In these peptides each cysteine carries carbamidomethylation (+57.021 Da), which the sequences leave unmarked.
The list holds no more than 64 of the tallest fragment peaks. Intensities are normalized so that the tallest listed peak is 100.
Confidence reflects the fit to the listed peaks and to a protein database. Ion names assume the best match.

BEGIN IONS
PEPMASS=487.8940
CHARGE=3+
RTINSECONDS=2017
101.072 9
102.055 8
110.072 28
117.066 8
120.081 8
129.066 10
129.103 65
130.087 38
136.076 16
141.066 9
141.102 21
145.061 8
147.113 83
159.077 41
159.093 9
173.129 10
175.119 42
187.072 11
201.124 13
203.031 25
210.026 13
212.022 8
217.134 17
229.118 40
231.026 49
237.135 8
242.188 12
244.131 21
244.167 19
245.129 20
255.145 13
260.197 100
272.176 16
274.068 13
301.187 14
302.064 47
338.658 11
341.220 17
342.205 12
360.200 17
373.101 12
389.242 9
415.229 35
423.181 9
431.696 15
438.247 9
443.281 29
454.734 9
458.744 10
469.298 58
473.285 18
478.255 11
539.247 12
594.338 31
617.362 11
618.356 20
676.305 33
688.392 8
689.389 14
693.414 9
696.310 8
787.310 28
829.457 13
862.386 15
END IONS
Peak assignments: [(101.07, "a(2)"), (110.07, "imm H"), (129.07, "b(2)"), (129.10, "y(1)-H2O"), (130.09, "y(1)-NH3"), (147.11, "y(1)"), (244.17, "y(2)"), (301.19, "y(3)"), (438.25, "y(4)"), (594.34, "y(6)"), (693.41, "y(7)")]
Potential peptides: {"AGTNMM(ox)M(ox)VGVHGPK": 0.40, "AGTNM(ox)MM(ox)VGVHGPK": 0.35, "AGTNM(ox)M(ox)MVGVHGPK": 0.25}
Positional isomers that this scan does not fully resolve.
Source protein: Filamin-C (FLNC, Q14315)
Neutral mass: 1460.660 Da

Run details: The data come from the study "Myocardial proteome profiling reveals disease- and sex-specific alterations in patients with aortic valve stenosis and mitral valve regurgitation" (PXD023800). Sample origin: Homo sapiens. The protease here was trypsin. Fragmentation type: HCD.